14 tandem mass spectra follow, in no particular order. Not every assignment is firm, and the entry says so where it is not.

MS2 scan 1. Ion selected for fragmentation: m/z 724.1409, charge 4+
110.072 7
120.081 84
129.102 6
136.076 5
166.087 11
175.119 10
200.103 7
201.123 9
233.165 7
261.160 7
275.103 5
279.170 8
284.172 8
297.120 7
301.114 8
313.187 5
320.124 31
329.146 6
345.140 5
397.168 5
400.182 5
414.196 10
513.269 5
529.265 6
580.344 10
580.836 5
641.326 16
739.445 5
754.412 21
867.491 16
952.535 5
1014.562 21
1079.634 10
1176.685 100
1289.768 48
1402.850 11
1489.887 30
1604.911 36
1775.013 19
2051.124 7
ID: EANASGVTLFEGLDSILPPSRPSGLPLR, 90%
Assignments:
120.08	F immonium
175.12	y1
201.12	int VT
233.17	int LF-28
261.16	int LF
297.12	b3-18
313.19	y6-17^2
739.45	y7
952.54	y18^2
1079.63	y10
1176.69	y11
1289.77	y12
1402.85	y13
1489.89	y14
1604.91	y15
1775.01	y17
2051.12	y19

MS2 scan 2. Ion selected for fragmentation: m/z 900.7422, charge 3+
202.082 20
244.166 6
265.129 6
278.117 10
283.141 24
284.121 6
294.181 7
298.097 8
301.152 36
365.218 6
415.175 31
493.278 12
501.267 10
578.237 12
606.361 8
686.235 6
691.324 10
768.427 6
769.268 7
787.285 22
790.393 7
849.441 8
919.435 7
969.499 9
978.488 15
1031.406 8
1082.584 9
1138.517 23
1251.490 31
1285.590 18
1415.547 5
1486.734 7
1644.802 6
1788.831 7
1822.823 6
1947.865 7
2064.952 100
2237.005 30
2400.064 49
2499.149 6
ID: NSVYGDPC(+57.02)YGTYKYIEVLYHC(+57.02)V, 99%
Assignments:
202.08	b2
278.12	y2
283.14	b3-18
284.12	b3-17
298.10	int HC(+57.02)
301.15	b3
415.18	y3
578.24	y4
691.32	y5
790.39	y6
919.44	y7
1486.73	y11
1644.80	y13
2064.95	y16
2237.01	y18
2400.06	y19
2499.15	y20

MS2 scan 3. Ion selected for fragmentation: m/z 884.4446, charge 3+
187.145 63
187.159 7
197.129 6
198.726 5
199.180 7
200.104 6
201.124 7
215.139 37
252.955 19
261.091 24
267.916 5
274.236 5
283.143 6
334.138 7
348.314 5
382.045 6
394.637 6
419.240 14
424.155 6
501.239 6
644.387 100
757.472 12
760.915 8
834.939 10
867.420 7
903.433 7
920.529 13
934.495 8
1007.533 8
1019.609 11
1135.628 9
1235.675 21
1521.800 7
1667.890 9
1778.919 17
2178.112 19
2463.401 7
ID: TLMEYFAQFGEVTDVYIPKPFR, 90%
Assignments:
187.15	a2
197.13	b2-18
200.10	int AQ
201.12	int VT
215.14	b2
261.09	int ME
334.14	int FGE
419.24	y3
424.16	int MEY
644.39	y5
757.47	y6
760.92	y13^2
920.53	y7
1007.53	y17^2
1019.61	y8
1235.68	y10
1667.89	y14
1778.92	y15-17

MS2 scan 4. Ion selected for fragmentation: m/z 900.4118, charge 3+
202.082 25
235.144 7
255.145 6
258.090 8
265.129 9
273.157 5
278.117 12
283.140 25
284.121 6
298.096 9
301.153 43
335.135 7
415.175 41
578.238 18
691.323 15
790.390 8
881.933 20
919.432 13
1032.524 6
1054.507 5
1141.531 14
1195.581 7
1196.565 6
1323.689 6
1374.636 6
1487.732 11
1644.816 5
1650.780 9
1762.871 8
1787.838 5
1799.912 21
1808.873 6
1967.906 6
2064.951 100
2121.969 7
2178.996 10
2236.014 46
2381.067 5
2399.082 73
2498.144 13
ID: NSVYGNPC(+57.02)YGTYKYIEVLYHC(+57.02)V, 99%
Assignments:
202.08	b2
258.09	int PC(+57.02)
273.16	a3
278.12	y2
283.14	b3-18
284.12	b3-17
298.10	int HC(+57.02)
301.15	b3
335.14	int YGN
415.18	y3
578.24	y4
691.32	y5
790.39	y6
919.43	y7
1032.52	y8
1195.58	y9
1644.82	y13
1967.91	y15
2064.95	y16
2179.00	y17
2236.01	y18
2381.07	y19-18
2399.08	y19
2498.14	y20

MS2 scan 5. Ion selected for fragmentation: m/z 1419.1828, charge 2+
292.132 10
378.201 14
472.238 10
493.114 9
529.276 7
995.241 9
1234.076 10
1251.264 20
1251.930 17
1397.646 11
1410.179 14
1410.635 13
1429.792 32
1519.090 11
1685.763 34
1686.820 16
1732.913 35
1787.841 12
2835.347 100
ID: no reliable match

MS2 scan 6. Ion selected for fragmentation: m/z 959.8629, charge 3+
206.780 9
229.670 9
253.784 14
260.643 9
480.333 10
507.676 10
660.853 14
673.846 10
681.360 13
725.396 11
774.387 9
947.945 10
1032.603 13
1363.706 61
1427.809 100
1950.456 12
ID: TPALHNVINMFLVSMSISDLLHAILK, 60%; else other, 40%
Assignments:
260.64	b5^2
1427.81	y13

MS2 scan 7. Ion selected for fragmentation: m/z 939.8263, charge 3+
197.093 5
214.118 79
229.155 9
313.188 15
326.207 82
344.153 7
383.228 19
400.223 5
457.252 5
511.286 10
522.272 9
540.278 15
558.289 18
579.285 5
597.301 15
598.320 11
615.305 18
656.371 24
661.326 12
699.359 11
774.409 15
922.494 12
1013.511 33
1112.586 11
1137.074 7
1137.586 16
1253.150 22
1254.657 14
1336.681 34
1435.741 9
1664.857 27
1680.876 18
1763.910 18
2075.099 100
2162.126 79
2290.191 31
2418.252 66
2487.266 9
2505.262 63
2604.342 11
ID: no confident match

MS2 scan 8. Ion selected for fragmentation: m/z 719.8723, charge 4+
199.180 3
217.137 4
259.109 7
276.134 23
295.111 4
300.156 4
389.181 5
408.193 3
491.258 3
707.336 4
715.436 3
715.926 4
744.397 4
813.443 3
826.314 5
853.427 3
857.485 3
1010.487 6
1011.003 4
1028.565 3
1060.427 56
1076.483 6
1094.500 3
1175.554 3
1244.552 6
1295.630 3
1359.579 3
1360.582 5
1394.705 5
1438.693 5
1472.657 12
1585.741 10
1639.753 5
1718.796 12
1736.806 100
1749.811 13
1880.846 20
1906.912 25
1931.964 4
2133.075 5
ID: no confident match

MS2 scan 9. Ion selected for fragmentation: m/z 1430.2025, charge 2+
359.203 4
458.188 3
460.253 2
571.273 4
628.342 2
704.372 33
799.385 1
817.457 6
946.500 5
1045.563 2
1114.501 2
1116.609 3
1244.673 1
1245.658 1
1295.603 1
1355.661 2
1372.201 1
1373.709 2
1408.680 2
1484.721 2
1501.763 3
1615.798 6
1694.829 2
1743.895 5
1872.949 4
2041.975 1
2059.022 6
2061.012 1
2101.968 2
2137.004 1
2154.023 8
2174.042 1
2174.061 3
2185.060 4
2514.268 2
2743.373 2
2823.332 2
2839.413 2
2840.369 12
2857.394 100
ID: no reliable match

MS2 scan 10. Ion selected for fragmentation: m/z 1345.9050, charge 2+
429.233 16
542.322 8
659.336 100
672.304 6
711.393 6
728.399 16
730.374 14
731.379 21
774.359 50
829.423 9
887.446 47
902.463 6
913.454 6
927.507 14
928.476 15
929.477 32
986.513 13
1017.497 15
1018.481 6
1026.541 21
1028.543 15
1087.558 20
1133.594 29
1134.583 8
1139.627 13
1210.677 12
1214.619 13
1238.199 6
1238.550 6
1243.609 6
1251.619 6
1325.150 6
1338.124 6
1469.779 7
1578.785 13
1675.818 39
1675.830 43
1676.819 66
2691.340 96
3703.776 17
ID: no reliable match

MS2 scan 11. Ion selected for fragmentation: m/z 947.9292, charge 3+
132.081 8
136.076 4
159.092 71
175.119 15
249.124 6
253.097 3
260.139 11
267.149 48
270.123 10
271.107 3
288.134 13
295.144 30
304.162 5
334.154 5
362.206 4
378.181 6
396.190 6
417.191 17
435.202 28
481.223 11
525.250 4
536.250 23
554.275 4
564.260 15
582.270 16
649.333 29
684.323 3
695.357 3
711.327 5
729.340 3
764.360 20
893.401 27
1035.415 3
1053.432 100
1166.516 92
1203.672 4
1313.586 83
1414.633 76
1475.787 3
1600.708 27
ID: none found

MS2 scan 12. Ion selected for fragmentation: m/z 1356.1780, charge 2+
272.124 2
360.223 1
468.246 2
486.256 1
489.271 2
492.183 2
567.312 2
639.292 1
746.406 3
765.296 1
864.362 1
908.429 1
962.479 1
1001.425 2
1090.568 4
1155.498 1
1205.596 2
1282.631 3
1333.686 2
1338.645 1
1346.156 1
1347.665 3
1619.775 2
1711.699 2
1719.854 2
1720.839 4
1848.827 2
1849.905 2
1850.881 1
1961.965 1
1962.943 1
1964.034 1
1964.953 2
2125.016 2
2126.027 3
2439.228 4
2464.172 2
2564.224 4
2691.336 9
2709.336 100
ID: unassigned

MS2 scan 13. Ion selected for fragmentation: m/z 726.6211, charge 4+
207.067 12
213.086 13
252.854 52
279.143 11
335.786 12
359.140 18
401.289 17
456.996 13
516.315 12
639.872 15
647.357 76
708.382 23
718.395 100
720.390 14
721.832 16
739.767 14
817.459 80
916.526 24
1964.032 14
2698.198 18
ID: unknown

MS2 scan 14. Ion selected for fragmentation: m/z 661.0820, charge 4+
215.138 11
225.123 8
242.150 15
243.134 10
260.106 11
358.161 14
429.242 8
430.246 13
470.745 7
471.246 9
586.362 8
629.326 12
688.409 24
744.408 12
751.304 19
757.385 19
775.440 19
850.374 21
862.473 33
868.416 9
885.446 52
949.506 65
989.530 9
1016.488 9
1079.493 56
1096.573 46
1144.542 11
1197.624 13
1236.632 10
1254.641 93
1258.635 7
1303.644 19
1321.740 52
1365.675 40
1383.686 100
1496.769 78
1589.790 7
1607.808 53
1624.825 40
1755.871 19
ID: no reliable match

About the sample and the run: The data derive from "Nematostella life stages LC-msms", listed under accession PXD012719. The sample derives from Nematostella vectensis. The digesting enzyme was trypsin. The data come from Q Exactive. Fragment peaks have been charge-reduced to 1+ wherever their charge could be determined.